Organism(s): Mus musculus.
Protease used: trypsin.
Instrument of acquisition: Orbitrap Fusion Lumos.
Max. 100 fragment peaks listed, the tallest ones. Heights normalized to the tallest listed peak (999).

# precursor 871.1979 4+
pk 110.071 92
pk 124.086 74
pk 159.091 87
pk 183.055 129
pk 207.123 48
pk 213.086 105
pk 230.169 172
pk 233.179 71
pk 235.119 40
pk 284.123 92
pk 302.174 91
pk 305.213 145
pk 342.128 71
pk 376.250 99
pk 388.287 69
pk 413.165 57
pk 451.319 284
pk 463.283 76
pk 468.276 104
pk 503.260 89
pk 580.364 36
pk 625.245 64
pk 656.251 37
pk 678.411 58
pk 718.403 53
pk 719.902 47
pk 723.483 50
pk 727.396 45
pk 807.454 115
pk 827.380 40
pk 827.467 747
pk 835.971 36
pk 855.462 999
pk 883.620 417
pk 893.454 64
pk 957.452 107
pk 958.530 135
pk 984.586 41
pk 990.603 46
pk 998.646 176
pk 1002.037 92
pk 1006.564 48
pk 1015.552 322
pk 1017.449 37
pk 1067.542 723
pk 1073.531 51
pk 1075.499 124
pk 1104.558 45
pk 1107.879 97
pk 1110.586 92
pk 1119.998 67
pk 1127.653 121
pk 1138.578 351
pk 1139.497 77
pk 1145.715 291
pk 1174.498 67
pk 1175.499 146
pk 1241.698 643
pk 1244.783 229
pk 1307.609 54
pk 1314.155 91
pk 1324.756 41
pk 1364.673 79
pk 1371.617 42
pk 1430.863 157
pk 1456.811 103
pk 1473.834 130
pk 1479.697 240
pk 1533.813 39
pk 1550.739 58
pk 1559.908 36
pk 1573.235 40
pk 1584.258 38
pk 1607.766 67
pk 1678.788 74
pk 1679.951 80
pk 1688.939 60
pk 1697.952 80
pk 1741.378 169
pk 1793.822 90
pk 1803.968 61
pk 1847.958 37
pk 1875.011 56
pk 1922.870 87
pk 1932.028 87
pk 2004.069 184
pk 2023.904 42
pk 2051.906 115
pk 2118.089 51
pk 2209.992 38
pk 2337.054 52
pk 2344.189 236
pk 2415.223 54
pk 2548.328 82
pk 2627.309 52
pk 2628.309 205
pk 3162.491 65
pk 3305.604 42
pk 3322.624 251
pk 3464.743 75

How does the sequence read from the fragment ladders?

For precursor m/z 871.1979 and charge 4+: neutral mass 3480.762 Da.

y-ion ladder, read starting at the C-terminus, from H2O plus a proton (19.018):
y1 451.319: +432.301 = K(+304.21)
y2 883.620: +432.301 = K(+304.21)
y3 998.646: +115.026 = D
y4 1145.715: +147.069 = F
y5 1244.783: +99.068 = V
y6 1430.863: +186.080 = W
y7 1559.908: +129.045 = E
y8 1688.939: +129.031 = E
y9 1803.968: +115.029 = D
y10 1875.011: +71.043 = A
y11 1932.028: +57.017 = G
y 2118.089: +186.061 = a gap that fits W, or A + D, or E + G (order open)
y 2344.189: +226.100 = a gap that fits E + P (order open)
y 2415.223: +71.034 = A
y 2627.309: +212.086 = a gap that fits D + P (order open)
From: last y ion; to: whole peptide (MH+); difference: 854.46 = a gap, left open

Beginning at a proton (1.007), read the b ions from the N-terminus:
b1 376.250: +375.243 = A with the terminal +304.21
b2 463.283: +87.033 = S
b 718.403: +255.120 = a gap, left open
b 855.462: +137.059 = H
b 1067.542: +212.080 = a gap that fits D + P (order open)
b 1138.578: +71.036 = A
b 1364.673: +226.095 = a gap that fits E + P (order open)
b 1479.697: +115.024 = D
b 1550.739: +71.042 = A
b 1607.766: +57.027 = G
b 1678.788: +71.022 = A
b 1793.822: +115.034 = D
b 1922.870: +129.048 = E
b 2051.906: +129.036 = E
b 2337.054: +285.148 = a gap that fits E + R, or V + W (order open)

What the steps support is [TMTpro]-AS<255.120>H<212.080>A<226.095>DAGADEEWVFDK[TMTpro]K[TMTpro]; they leave the rest open.

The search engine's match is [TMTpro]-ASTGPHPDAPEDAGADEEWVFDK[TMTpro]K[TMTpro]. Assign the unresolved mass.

TGP accounts for the 255.120 gap (calc. 255.122).
PD accounts for the 212.080 gap (calc. 212.080).
PE accounts for the 226.095 gap (calc. 226.095).
Calculated mass 3480.762 Da; observed 3480.762 Da.

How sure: 0.99
Ion assignments: 110.071 H immonium | 159.091 W immonium | 207.123 PH-CO internal | 213.086 PD internal | 235.119 PH internal | 284.123 PDA internal | 305.213 intact tag | 342.128 PED internal | 376.250 b1 | 413.165 DAPE internal | 451.319 y1 | 463.283 b2 | 625.245 PDAPED internal | 718.403 b5 | 827.467 a6 | 835.971 y8-H2O++ | 855.462 b6 | 883.620 y2 | 998.646 y3 | 1002.037 y12++ | 1017.449 b18-H2O++ | 1067.542 b8 | 1110.586 a9 | 1138.578 b9 | 1145.715 y4 | 1244.783 y5 | 1314.155 y18++ | 1364.673 b11 | 1430.863 y6 | 1479.697 b12 | 1550.739 b13 | 1559.908 y7 | 1607.766 b14 | 1678.788 b15 | 1688.939 y8 | 1741.378 parent++ | 1793.822 b16 | 1803.968 y9 | 1875.011 y10 | 1922.870 b17 | 1932.028 y11 | 2023.904 a18 | 2051.906 b18 | 2118.089 y13 | 2337.054 b20 | 2344.189 y15 | 2415.223 y16 | 2627.309 y18